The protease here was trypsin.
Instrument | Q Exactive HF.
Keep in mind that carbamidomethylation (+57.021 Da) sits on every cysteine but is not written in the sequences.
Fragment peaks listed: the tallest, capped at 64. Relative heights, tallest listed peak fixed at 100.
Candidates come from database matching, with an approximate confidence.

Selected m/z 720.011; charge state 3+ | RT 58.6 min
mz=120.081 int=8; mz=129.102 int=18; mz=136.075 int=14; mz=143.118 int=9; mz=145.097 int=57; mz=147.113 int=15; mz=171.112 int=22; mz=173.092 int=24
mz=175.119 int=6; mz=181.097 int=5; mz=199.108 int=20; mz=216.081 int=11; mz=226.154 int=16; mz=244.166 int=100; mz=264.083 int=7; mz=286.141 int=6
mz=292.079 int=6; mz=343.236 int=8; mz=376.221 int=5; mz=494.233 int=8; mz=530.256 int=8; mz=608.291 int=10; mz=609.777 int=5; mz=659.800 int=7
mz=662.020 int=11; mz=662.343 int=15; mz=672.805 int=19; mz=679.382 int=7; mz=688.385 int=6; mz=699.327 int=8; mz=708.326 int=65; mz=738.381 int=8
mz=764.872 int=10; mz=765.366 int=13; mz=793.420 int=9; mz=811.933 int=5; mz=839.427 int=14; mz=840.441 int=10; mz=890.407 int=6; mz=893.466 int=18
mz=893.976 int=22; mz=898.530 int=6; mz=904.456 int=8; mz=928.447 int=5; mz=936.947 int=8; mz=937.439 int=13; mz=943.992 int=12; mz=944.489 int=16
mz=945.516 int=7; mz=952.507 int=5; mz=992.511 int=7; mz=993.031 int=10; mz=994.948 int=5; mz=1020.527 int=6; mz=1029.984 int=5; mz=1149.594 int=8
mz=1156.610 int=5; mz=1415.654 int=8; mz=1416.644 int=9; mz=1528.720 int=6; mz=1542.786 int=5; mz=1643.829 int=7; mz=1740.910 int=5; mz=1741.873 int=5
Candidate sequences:
1. VADPEHDHTGFLTEYVATR - 90%
PTMs: none
Formula: C95H140N26O32
Theoretical neutral mass: 2157.0127 Da
Explained intensity: 15%
Bonds covered: 8 of 18
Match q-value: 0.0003
Residues the ladder does not order: P4-T9, G10-F11, E14-T18
Fragment assignments:
171.112 b2
839.427 y7
136.075 imm(Y)
143.118 a2
738.381 y6
494.233 b5-H2O
936.947 y16^2
120.081 imm(F)
286.141 b3
175.119 y1
1156.610 y10
928.447 y16-NH3^2
952.507 y8
1029.984 y18^2